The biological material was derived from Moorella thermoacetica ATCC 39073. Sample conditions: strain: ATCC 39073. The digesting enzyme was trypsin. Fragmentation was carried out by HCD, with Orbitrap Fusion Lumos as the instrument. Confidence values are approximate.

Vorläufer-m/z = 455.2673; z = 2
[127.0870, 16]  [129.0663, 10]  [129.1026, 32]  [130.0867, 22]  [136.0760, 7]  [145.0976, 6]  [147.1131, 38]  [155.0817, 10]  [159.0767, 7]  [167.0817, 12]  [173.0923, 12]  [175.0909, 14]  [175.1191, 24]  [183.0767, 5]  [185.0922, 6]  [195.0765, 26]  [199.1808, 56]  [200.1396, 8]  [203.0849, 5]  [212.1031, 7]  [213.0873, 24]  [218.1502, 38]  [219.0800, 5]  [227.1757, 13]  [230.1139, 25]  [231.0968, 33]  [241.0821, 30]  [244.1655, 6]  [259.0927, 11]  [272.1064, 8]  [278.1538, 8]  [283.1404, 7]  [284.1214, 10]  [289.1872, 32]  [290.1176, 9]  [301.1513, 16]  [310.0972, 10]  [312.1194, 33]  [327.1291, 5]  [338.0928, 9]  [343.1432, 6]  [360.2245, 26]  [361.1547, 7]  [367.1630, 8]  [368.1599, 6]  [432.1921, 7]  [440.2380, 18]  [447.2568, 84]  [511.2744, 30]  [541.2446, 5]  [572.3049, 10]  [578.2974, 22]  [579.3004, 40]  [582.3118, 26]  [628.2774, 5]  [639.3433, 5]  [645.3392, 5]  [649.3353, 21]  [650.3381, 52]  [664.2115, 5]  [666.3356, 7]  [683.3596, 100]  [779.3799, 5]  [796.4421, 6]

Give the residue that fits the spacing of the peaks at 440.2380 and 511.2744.
The match is alanine (A): gap 71.0364, residue mass 71.0371.

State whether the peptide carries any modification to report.
No modification to report.

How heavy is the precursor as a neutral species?
Subtract 1.00728 from the m/z and multiply the result by 2: 908.520 Da.

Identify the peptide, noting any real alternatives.
LITAAGAHR, 99%

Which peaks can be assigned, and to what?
{"175.1191": "y1", "440.2380": "y4", "511.2744": "y5", "582.3118": "y6", "683.3596": "y7", "796.4421": "y8", "227.1757": "b2", "666.3356": "y7-NH3", "199.1808": "a2", "301.1513": "TAAG internal"}

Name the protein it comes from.
Ribose-phosphate pyrophosphokinase (prs, Q2RMC4), residues 126 to 134; the same sequence is also encoded elsewhere (other genes: 1).

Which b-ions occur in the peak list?
b2.

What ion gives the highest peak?
What appears at m/z 683.3596 is y7, namely the last 7 residues (TAAGAHR), charge 1+.